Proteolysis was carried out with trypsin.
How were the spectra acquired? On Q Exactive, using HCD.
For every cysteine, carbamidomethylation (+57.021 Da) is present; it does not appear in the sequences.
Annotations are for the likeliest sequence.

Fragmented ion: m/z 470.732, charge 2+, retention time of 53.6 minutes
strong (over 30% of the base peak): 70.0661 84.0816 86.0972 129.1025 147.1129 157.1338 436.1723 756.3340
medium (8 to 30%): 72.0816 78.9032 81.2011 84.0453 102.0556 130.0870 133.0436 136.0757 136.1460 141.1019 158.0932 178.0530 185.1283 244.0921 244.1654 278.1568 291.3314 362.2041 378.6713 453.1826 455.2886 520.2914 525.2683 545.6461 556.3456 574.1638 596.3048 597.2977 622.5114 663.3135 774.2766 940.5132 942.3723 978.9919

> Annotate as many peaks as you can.
147.1129 → y1 +K
362.2041 → y3 +QS
525.2683 → y4 +Y
596.3048 → y5 +A
756.3340 → y6 +C
378.6713 → y6(2+)
185.1283 → b2 +AI
129.1025 → y1-H2O
130.0870 → y1-NH3
157.1338 → a2
84.0453 → Imm-Q-NH3
84.0816 → Imm-K-NH3
86.0972 → Imm-L/I
133.0436 → Imm-C(cam)
136.0757 → Imm-Y

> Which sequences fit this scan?
* AICAYQSK (99%)